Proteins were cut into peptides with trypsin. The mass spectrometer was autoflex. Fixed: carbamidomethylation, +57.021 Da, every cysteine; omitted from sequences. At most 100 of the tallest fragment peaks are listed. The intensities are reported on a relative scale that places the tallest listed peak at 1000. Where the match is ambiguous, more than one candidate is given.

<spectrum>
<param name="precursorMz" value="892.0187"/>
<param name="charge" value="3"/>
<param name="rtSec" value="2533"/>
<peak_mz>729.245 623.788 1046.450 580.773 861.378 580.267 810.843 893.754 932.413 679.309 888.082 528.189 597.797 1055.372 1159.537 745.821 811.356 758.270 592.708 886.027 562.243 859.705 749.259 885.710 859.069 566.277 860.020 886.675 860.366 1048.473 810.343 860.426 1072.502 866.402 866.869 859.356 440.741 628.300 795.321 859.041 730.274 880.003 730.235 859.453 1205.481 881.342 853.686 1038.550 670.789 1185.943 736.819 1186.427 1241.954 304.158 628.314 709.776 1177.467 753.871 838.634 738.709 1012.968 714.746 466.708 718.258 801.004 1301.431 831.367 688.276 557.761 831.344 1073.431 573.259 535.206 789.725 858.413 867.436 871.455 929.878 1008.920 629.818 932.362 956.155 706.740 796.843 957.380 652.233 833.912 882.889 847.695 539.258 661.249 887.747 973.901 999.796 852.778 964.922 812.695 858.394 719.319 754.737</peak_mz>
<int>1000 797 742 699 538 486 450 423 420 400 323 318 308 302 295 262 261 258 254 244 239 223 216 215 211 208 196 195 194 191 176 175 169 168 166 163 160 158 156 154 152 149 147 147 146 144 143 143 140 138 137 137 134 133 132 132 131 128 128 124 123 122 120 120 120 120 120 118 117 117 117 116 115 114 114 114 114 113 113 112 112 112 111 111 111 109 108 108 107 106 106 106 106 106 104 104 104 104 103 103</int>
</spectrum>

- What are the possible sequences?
  #1 REMDESLANLSEDEYYS(+79.97)EEER (90%)

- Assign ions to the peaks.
    304.158 y2
  466.708 b8^2
  528.189 y7^2
  562.243 y4
  580.267 b10^2
  580.773 b10^2 iso1
  592.708 y8^2
  623.788 b11^2
  661.249 b5
  679.309 b12-H2O^2
  714.746 y10^2
  729.245 y5
  730.274 b6-H2O
  736.819 b13-H2O^2
  745.821 b13^2
  749.259 y11-H2O^2
  758.270 y11^2
  810.343 b14^2
  859.356 precursor-H3PO4^3
  861.378 b7
  886.027 precursor-H2O^3
  932.413 b8
  957.380 y7-H3PO4
  1046.450 b9
  1055.372 y7
  1159.537 b10
  1185.943 b19^2
  1186.427 y19-NH3^2
  1241.954 b20-NH3^2

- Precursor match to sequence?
  The calculated m/z comes out at 892.0215, for an error of -3.1 ppm.